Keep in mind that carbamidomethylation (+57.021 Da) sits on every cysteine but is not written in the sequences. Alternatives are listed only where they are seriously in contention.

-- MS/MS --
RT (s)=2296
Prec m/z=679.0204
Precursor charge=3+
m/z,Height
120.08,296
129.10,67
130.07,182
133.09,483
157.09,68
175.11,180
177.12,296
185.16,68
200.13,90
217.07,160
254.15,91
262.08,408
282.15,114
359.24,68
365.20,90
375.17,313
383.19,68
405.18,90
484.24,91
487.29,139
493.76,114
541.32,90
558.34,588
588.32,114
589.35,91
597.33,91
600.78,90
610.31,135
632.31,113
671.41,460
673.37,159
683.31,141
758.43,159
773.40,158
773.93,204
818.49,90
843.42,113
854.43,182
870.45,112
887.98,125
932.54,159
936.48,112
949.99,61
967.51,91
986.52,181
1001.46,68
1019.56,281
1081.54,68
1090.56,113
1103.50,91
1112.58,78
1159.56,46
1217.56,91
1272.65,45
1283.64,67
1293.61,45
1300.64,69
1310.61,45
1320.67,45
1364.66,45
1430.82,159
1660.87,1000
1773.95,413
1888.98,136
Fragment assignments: 359.24 (y3 +AIR); 558.34 (y5 +AQ); 671.41 (y6 +L); 818.49 (y7 +F); 932.54 (y8 +N); 1019.56 (y9 +S); 1430.82 (y13); 1660.87 (y15 +DD); 1773.95 (y16 +I); 262.08 (b2 +M(+15.99)N); 375.17 (b3 +I); 1103.50 (b10); 1217.56 (b11 +N); 600.78 (b11-NH3 2+); 120.08 (imm. F)
Sequences that fit:
#1 M(+15.99)NIDDGRVVSNFLAQAIR, probability 0.50
#2 M(+15.99)NIDDGRVVSNFIAQAIR, probability 0.50
I/L variants: identical fragment masses.

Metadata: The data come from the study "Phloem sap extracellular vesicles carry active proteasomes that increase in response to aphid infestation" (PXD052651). Taxon: Cucumis melo var. momordica. Sample details: material: phloem sap extracellular vesicles. Protease used: trypsin. The experiment used TripleTOF 5600 as its mass spectrometer.